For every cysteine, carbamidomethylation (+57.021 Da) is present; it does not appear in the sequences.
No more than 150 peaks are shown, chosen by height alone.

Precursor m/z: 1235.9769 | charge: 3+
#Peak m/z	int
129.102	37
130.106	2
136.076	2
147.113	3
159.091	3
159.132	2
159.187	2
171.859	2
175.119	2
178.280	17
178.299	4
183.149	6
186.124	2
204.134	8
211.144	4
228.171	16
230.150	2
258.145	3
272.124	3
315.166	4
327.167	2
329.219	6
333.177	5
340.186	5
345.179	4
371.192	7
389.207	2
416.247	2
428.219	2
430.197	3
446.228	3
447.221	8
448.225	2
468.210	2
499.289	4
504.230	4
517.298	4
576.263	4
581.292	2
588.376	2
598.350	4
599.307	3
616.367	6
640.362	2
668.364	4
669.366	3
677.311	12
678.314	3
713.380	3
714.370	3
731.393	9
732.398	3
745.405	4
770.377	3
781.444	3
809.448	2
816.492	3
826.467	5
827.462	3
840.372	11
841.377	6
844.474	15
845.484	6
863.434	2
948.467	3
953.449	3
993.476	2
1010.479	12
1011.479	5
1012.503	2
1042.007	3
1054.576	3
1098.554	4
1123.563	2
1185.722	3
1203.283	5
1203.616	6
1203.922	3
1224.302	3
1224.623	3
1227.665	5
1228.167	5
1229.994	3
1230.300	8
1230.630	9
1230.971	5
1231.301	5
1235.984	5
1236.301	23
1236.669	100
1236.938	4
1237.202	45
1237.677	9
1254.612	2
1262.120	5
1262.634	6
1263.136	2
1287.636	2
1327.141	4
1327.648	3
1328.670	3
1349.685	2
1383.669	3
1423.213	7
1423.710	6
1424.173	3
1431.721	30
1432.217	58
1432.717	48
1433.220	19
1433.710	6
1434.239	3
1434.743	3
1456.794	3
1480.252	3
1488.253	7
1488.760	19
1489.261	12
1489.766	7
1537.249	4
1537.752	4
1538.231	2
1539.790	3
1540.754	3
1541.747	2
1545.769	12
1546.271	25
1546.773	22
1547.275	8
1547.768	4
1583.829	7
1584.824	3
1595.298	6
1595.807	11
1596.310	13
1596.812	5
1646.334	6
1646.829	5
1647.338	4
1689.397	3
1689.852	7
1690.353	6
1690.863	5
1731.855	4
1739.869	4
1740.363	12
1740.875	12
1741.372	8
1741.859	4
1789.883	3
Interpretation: VKTSTVDLPIESQLLWQLDREMLGLYTENEGK
Confidence: 0.99
Formula: C164H265N41O54S | Monoisotopic mass: 3704.8971 Da | Intensity explained: 59% | Bonds covered: 21 of 31 | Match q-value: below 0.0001 | Species: Mus musculus
Annotation: 129.102 [y(1)-H2O], 130.106 [y(1)-H2O isotope], 136.076 [Y immonium], 147.113 [y(1)], 159.091 [W immonium], 186.124 [y(2)-H2O], 204.134 [y(2)], 211.144 [b(2)-NH3], 228.171 [b(2)], 230.150 [internal KT], 315.166 [y(3)-H2O], 329.219 [b(3)], 333.177 [y(3)], 340.186 [internal PIE], 416.247 [b(4)], 430.197 [y(4)-NH3], 447.221 [y(4)], 448.225 [y(4) isotope], 499.289 [b(5)-H2O], 517.298 [b(5)], 576.263 [y(5)], 588.376 [a(6)], 598.350 [b(6)-H2O], 616.367 [b(6)], 668.364 [internal PIESQL], 669.366 [internal PIESQL isotope], 677.311 [y(6)], 678.314 [y(6) isotope], 713.380 [b(7)-H2O], 714.370 [b(7)-NH3], 731.393 [b(7)], 732.398 [b(7) isotope], 770.377 [y(13) 2+], 826.467 [b(8)-H2O], 840.372 [y(7)], 841.377 [y(7) isotope], 844.474 [b(8)], 845.484 [b(8) isotope], 948.467 [y(16) 2+], 953.449 [y(8)], 1010.479 [y(9)], 1011.479 [y(9) isotope], 1123.563 [y(10)], 1230.300 [precursor-NH3 3+], 1230.630 [precursor-NH3 3+ isotope], 1230.971 [precursor-NH3 3+ 2nd isotope], 1231.301 [precursor-NH3 3+ 3rd isotope], 1254.612 [y(11)], 1262.120 [y(21) 2+], 1423.213 [y(24)-NH3 2+], 1423.710 [y(24)-NH3 2+ isotope], 1431.721 [y(24) 2+], 1432.217 [y(24) 2+ isotope], 1432.717 [y(24) 2+ 2nd isotope], 1433.220 [y(24) 2+ 3rd isotope], 1488.253 [y(25) 2+], 1488.760 [y(25) 2+ isotope], 1489.261 [y(25) 2+ 2nd isotope], 1489.766 [y(25) 2+ 3rd isotope], 1537.249 [y(26)-NH3 2+], 1537.752 [y(26)-NH3 2+ isotope], 1545.769 [y(26) 2+], 1546.271 [y(26) 2+ isotope], 1546.773 [y(26) 2+ 2nd isotope], 1547.275 [y(26) 2+ 3rd isotope], 1595.298 [y(27) 2+], 1595.807 [y(27) 2+ isotope], 1596.310 [y(27) 2+ 2nd isotope], 1596.812 [y(27) 2+ 3rd isotope], 1739.869 [y(30) 2+], 1740.363 [y(30) 2+ isotope], 1740.875 [y(30) 2+ 2nd isotope], 1741.372 [y(30) 2+ 3rd isotope]

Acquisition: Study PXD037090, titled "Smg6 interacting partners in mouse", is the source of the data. The biological material was derived from Mus musculus. Digestion of the proteins employed trypsin. Fragmentation: HCD; instrument: LTQ Orbitrap Elite.